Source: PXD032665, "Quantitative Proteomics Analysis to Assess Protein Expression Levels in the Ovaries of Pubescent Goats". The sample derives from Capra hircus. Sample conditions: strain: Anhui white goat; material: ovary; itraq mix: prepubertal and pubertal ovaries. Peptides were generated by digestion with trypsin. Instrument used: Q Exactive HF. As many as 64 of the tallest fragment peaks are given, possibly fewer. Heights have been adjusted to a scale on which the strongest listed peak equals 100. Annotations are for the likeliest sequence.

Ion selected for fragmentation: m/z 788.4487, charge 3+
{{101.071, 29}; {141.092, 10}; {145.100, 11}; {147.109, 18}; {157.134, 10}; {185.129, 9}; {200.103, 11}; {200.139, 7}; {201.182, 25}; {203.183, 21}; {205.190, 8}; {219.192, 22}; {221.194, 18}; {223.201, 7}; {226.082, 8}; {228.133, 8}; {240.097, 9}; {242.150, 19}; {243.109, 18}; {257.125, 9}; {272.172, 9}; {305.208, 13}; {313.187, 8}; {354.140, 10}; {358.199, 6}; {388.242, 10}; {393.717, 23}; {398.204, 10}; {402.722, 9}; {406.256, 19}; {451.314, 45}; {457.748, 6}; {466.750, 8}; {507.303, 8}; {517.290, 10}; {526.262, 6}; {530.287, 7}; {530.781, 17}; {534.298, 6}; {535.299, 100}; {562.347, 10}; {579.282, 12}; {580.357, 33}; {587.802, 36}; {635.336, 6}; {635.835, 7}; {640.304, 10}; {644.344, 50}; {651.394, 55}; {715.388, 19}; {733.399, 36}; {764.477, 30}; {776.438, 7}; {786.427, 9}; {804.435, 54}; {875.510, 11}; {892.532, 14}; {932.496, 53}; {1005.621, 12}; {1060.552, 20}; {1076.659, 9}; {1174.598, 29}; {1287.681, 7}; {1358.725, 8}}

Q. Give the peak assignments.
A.
451.314,y1 +K[+304.2054]
580.357,y2 +E
651.394,y3 +A
764.477,y4 +L
892.532,y5 +Q
1005.621,y6 +L
1076.659,y7 +A
406.256,b1 +[+304.2054]-T
535.299,b2 +E
733.399,b4 +PT
804.435,b5 +A
932.496,b6 +Q
1060.552,b7 +Q
1174.598,b8 +N
1287.681,b9 +L
1358.725,b10 +A
562.347,y2-H2O
875.510,y5-NH3
517.290,b2-H2O
715.388,b4-H2O
786.427,b5-H2O
507.303,a2
776.438,a5
157.134,internal LA-CO
185.129,internal LA
200.103,internal AQ
200.139,internal NL-CO
228.133,internal NL
242.150,internal LQ
243.109,internal QN
257.125,internal QQ
313.187,internal ALQ
526.262,internal PTAQQ
640.304,internal PTAQQN
101.071,immonium Q

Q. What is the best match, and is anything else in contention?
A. [+304.2054]-TEPTAQQNLALQLAEK[+304.2054]
Est. probability: 0.99

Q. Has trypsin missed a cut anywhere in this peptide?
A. None present.

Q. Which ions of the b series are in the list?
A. b1, b2, b4, b5, b6, b7, b8, b9 and b10.

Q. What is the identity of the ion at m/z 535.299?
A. m/z 535.299 represents b2, namely the first 2 residues (TE), charge 1+.